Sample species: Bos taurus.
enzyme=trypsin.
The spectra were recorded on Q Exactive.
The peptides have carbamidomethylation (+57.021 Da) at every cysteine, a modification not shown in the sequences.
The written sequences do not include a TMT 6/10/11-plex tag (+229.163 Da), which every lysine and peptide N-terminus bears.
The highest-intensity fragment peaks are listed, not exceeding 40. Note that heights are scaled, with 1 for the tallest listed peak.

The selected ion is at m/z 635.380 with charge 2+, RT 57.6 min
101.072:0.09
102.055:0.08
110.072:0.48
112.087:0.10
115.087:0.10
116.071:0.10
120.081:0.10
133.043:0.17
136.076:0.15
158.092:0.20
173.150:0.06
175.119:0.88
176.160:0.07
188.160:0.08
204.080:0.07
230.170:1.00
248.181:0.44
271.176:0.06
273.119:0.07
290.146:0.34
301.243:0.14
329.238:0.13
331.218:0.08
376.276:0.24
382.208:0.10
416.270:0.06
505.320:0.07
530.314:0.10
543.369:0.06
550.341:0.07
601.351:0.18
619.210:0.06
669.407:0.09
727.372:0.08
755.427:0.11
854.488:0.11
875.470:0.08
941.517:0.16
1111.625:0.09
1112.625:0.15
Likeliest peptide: VSNAPGVQIR, 99%
Modified residues: only the fixed ones | Monoisotopic mass: 1268.7404 Da | Explained intensity: 53% | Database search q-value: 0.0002 | Protein: Phosphatidylcholine-sterol acyltransferase (LCAT, Q2KIW4) | Residues: 114-123 | Taxon: Bos taurus | Precursor neutral mass: 1268.745 Da | Order taken from the database: P5-G6, Q8-I9
Assignments:
101.072 → Imm-Q
112.087 → Imm-R-NH3
158.092 → y1-NH3
175.119 → y1
230.170 → cleaved tag
271.176 → y2-NH3
273.119 → internal SNA
301.243 → a1
329.238 → b1
382.208 → internal PGVQ
416.270 → b2
530.314 → b3
601.351 → b4
669.407 → y6
755.427 → b6
854.488 → b7
941.517 → y9